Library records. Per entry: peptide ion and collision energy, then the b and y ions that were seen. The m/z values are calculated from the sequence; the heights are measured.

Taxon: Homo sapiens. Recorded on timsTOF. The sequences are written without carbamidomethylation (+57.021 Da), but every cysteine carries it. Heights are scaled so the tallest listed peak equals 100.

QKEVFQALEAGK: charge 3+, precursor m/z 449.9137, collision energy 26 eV
BEGIN PEAKS
1073.5626;32% "b9"
831.4359;47% "b7"
716.3937;26% "y7"
610.3377;52% "y11^2"
601.3142;74% "b11^2"
546.2902;51% "y10^2"
537.2849;61% "b9^2"
517.2980;83% "y5"
485.2718;40% "b4"
472.7636;80% "b8^2"
432.2347;100% "y8^2"
416.2216;81% "b7^2"
404.2140;51% "y4"
386.2034;28% "b3"
275.1714;61% "y3"
END PEAKS

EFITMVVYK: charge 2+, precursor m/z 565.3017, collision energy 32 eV
BEGIN PEAKS
853.4852;31% "y7"
740.4011;69% "y6"
639.3535;47% "y5"
508.3130;35% "y4"
409.2445;100% "y3"
310.1761;51% "y2"
277.1183;100% "b2"
END PEAKS

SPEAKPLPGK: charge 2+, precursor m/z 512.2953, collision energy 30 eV
BEGIN PEAKS
936.5513;18% "y9"
877.4778;26% "b9"
839.4985;11% "y8"
820.4564;6% "b8"
723.4036;58% "b7"
710.4559;41% "y7"
639.4188;26% "y6"
610.3195;18% "b6"
513.2667;100% "b5"
511.3239;76% "y5"
414.2711;13% "y4"
385.1718;17% "b4"
314.1347;26% "b3"
301.1870;37% "y3"
END PEAKS

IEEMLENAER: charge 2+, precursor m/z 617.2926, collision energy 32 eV
BEGIN PEAKS
1120.4939;19% "y9"
991.4513;32% "y8"
930.4237;28% "b8"
862.4088;88% "y7"
859.3866;16% "b7"
745.3437;45% "b6"
731.3682;61% "y6"
618.2842;100% "y5"
503.2170;48% "b4"
489.2416;39% "y4"
375.1987;22% "y3"
372.1765;35% "b3"
243.1339;46% "b2"
END PEAKS

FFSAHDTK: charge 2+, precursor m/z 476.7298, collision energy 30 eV
BEGIN PEAKS
806.3468;21% "b7"
805.3839;16% "y7"
705.2991;17% "b6"
658.3155;100% "y6"
571.2834;27% "y5"
500.2463;61% "y4"
363.1874;23% "y3"
295.1441;6% "b2"
248.1605;9% "y2"
END PEAKS

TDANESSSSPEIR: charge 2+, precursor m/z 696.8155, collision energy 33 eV
BEGIN PEAKS
991.4691;52% "y9"
879.3326;35% "b9"
862.4265;30% "y8"
792.3006;100% "b8"
775.3945;34% "y7"
705.2686;33% "b7"
688.3624;42% "y6"
601.3304;58% "y5"
END PEAKS

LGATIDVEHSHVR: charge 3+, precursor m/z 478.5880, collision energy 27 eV
BEGIN PEAKS
1091.5592;41% "y9"
978.4752;35% "y8"
863.4482;20% "y7"
799.4196;13% "b8"
764.3798;26% "y6"
670.3770;12% "b7"
660.8364;99% "y12^2"
635.3372;35% "y5"
632.3256;60% "y11^2"
596.8071;61% "y10^2"
546.2833;80% "y9^2"
498.2783;29% "y4"
489.7412;100% "y8^2"
432.2278;29% "y7^2"
411.2463;21% "y3"
206.1268;37% "y3^2"
END PEAKS